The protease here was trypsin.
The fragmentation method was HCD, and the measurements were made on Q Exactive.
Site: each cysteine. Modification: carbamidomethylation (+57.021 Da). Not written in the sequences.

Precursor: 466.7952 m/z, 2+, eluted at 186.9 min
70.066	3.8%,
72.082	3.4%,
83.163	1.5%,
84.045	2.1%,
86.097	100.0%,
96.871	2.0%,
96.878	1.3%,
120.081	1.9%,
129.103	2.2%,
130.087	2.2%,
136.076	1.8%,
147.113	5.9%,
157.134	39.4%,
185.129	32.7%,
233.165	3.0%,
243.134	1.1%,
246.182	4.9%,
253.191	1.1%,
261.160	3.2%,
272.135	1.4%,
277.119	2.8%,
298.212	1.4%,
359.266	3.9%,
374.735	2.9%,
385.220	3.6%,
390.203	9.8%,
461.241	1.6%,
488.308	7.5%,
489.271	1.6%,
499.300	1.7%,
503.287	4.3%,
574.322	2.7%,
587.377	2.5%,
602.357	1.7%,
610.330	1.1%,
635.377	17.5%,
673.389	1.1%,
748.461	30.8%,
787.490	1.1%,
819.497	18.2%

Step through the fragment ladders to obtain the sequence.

Since the precursor at m/z 466.7952 has charge 2+, its neutral mass is 931.576 Da.

y ions, from the C-terminus, starting at water plus a proton (19.018):
y1 147.113: +128.095 = K
y2 246.182: +99.069 = V
y3 359.266: +113.084 = L/I
y4 488.308: +129.042 = E
y5 635.377: +147.069 = F
y6 748.461: +113.084 = L/I
y7 819.497: +71.036 = A
From the end of the y ladder to the whole peptide (MH+): 113.09 = L/I

Here is the b series, read from the N-terminus and starting from a proton (1.007):
b2 185.129: +184.122 = a gap, perhaps A + L/I
b3 298.212: +113.083 = L/I
b5 574.322: +276.110 = a gap, perhaps E + F
Delta mass, final b ion to full peptide (MH+ minus water): 340.25 = unidentified residues

The spectrum matches LALFELVK, whose calculated mass is 931.574 Da. The mass differences alone cannot distinguish L from I.

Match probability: 99%
Matched peaks: 72.082 -> V immonium | 84.045 -> E-H2O immonium | 86.097 -> L/I immonium | 120.081 -> F immonium | 129.103 -> y1-H2O | 130.087 -> y1-NH3 | 147.113 -> y1 | 157.134 -> a2 | 185.129 -> b2 | 233.165 -> int(LF-CO) | 243.134 -> int(EL) | 246.182 -> y2 | 261.160 -> int(LF) | 277.119 -> int(FE) | 298.212 -> b3 | 359.266 -> y3 | 374.735 -> y6 2+ | 390.203 -> int(LFE) | 461.241 -> int(ALFE) | 488.308 -> y4 | 489.271 -> int(FELV) | 503.287 -> int(LFEL) | 574.322 -> b5 | 635.377 -> y5 | 748.461 -> y6 | 819.497 -> y7
Another precursor seems to contribute: DRIPQSLVDLLK (3+, m/z 466.28): 272.135 -> b2 | 385.220 -> b3 | 587.377 -> y5 | 610.330 -> b5 | 787.490 -> y7